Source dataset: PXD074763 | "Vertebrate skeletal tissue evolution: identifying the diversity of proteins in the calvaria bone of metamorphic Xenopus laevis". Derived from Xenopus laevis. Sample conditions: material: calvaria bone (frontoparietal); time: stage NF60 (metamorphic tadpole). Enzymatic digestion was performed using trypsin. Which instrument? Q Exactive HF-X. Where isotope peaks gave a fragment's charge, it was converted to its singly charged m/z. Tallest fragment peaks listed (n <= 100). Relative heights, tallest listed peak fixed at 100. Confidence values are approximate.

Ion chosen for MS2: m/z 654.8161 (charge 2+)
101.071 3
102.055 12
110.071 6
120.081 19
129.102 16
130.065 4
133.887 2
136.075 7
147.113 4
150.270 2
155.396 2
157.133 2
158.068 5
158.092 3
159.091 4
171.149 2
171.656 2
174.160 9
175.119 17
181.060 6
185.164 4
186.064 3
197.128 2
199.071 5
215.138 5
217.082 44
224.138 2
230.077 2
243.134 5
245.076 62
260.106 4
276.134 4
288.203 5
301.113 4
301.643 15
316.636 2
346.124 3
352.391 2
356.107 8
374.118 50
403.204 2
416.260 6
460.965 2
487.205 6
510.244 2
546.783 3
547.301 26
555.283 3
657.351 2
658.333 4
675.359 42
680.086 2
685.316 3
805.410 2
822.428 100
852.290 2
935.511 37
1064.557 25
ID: DEELFQMQIR
Certainty: 0.99
Modifications: none | Molecular formula: C56H89N15O19S | Theoretical neutral mass: 1307.6180 Da | Intensity explained: 79% | Backbone bonds with an ion: 8 of 9 | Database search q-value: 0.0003 | Precursor neutral mass: 1307.618 Da
What each peak is: y1 (175.12), y2 (288.20), y3 (416.26), y4 (547.30), y5 (675.36), y6 (822.43), y7 (935.51), y8 (1064.56), b2 (245.08), b3 (374.12), b4 (487.21), y1-NH3 (158.09), y5-NH3 (658.33), y6-NH3^2+ (403.20), b3-H2O (356.11), a2 (217.08), a3 (346.12), int EL-CO (215.14), int EL (243.13), int QM (260.11), int FQ (276.13), Imm-Q (101.07), Imm-E (102.06), Imm-F (120.08)